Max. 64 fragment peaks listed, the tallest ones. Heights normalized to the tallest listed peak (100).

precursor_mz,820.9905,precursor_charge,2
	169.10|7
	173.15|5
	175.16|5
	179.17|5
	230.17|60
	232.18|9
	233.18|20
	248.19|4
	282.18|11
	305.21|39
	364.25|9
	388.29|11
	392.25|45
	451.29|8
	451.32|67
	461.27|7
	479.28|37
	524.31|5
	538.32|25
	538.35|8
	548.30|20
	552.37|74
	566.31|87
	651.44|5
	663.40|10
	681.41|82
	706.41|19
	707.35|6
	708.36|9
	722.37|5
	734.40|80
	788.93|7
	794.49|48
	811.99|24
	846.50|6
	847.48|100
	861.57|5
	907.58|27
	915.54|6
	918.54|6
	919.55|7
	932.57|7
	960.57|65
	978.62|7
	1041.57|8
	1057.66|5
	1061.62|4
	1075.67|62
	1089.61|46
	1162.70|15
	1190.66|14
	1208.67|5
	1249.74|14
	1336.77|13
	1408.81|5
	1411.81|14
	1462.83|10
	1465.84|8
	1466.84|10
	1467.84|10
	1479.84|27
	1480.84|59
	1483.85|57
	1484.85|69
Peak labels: 451.32: y1 +K[TMTpro]; 552.37: y2 +T; 681.41: y3 +E; 794.49: y4 +I; 907.58: y5 +L; 978.62: y6 +A; 1075.67: y7 +P; 1162.70: y8 +S; 1249.74: y9 +S; 392.25: b1 +[TMTpro]-S; 479.28: b2 +S; 566.31: b3 +S; 734.40: b5 +PA; 847.48: b6 +L; 960.57: b7 +I; 1089.61: b8 +E; 1190.66: b9 +T; 663.40: y3-18; 1057.66: y7-18; 461.27: b2-18; 548.30: b3-18; 364.25: a1; 451.29: a2; 538.32: a3; 706.41: a5; 932.57: a7; 1061.62: a8; 811.99: precursor-18^2; 169.10: internal PA; 282.18: internal PAL; 305.21: cleaved tag
Rank 1: [TMTpro]-SSSPALIETK[TMTpro] (99%)
Modifications: a TMTpro tag on the N-terminus and a TMTpro tag on K10
Calculated monoisotopic mass: 1639.9642 Da
Matched intensity: 69%
Cleavages seen: 9 of 9
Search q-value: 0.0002
Source protein: Adenylate cyclase type 3 (ADCY3, O60266)
Protein positions: 523-532
Measured neutral mass: 1639.966 Da
Order not shown by the fragments: none

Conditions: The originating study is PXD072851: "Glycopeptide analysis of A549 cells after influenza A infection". Experimental condition: organism: Homo sapiens; influenza A virus; strain: A549; material: cells; fraction: F14. Enzyme used for proteolysis: trypsin. Fragmentation type: HCD.